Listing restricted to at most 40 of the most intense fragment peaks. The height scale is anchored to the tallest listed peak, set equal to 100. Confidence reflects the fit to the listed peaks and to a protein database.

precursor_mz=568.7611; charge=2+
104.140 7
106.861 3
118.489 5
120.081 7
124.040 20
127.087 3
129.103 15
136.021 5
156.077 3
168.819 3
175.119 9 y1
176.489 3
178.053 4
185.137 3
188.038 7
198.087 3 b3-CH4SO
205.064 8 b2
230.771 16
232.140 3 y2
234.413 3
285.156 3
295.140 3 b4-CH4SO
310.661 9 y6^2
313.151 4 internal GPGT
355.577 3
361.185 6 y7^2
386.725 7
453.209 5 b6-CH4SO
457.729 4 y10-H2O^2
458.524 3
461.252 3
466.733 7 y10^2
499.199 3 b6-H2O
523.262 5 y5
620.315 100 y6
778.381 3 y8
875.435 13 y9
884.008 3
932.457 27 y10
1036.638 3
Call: GM(ox)GPGTPAGYGR 0.99
Modifications: oxidation on M2
Precursor mass error: -0.3 ppm
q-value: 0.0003
Protein: Splicing factor, proline- and glutamine-rich (Sfpq, Q8VIJ6)
Taxon: Mus musculus

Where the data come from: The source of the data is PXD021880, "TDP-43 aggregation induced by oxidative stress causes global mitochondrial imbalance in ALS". Sample organism: Mus musculus. enzyme=trypsin. Acquired on Q Exactive HF. These are deconvoluted peaks, so an ion of higher charge, the precursor included, can appear at its 1+ m/z.